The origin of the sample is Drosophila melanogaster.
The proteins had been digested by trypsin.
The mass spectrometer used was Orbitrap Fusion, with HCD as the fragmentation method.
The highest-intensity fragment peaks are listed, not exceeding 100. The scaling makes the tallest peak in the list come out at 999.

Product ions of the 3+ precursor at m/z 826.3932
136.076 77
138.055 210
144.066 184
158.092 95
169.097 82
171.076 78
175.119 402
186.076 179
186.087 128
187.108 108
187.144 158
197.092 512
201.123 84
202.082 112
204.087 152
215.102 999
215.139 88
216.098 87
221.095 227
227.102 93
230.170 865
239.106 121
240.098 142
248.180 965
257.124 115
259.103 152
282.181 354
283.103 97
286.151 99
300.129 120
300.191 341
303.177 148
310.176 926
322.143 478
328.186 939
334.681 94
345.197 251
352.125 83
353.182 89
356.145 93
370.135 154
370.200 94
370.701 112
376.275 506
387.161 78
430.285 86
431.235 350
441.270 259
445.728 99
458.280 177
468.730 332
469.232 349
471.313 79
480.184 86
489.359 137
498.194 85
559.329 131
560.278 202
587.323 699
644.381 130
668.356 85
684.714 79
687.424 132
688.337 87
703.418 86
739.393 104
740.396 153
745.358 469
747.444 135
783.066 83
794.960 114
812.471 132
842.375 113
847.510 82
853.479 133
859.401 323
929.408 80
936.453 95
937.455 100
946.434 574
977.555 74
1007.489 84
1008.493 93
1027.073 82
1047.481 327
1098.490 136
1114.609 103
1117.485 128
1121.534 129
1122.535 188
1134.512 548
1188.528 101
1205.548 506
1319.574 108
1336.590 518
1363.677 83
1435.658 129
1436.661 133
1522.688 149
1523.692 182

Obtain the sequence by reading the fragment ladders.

From precursor m/z 826.3932 and charge 3+, the neutral mass comes to 2476.158 Da.

y series, C-terminal end first, starting from the mass of water plus a proton (19.018):
y1 175.119: +156.101 = R
y2 303.177: +128.058 = Q
y3 431.235: +128.058 = Q
y4 560.278: +129.043 = E
y5 688.337: +128.059 = Q
y6 745.358: +57.021 = G
y7 859.401: +114.043 = N
y8 946.434: +87.033 = S
y9 1047.481: +101.047 = T
y10 1134.512: +87.031 = S
y11 1205.548: +71.036 = A
y12 1336.590: +131.042 = M
y13 1435.658: +99.068 = V
y14 1522.688: +87.030 = S
Interval from the last y ion to the full peptide (MH+): 954.48 = an open gap

From a start of one proton (1.007), the b ions read from the N-terminal end:
b2 215.102: +214.095 = a gap, perhaps D + V
b3 328.186: +113.084 = L/I
b4 441.270: +113.084 = L/I

The complement of y 1522.688 lies 514.21 from b 441.270: an open gap

Putting the steps together: <gap 214.095>LL<gap 514.21>SVMASTSNGQEQQR. This is not a full sequence. I and L are not distinguished.

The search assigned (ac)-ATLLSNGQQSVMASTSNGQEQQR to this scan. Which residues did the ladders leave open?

214.095: (ac)-AT, 214.095 by calculation
514.21: SNGQQ, 514.214 by calculation
Total: 2476.161 Da calculated, 2476.158 Da from the precursor.

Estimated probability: 99%
Fragment annotation: y1-NH3 (158.092), y1 (175.119), GQ internal (186.087), a2 (187.108), TL-CO internal (187.144), b2-H2O (197.092), LS internal (201.123), SN internal (202.082), b2 (215.102), TL internal (215.139), QS internal (216.098), QQ internal (257.124), SNG internal (259.103), y2-NH3 (286.151), NGQ internal (300.129), a3 (300.191), y2 (303.177), b3-H2O (310.176), b3 (328.186), SNGQ internal (387.161), y3 (431.235), b4 (441.270), y4 (560.278), y5 (688.337), y6 (745.358), y7-NH3 (842.375), y7 (859.401), y8-NH3 (929.408), y8 (946.434), y9 (1047.481), y10-NH3 (1117.485), y10 (1134.512), y11-NH3 (1188.528), y11 (1205.548), y12-NH3 (1319.574), y12 (1336.590), y13 (1435.658), y13 13C (1436.661), y14 (1522.688), y14 13C (1523.692)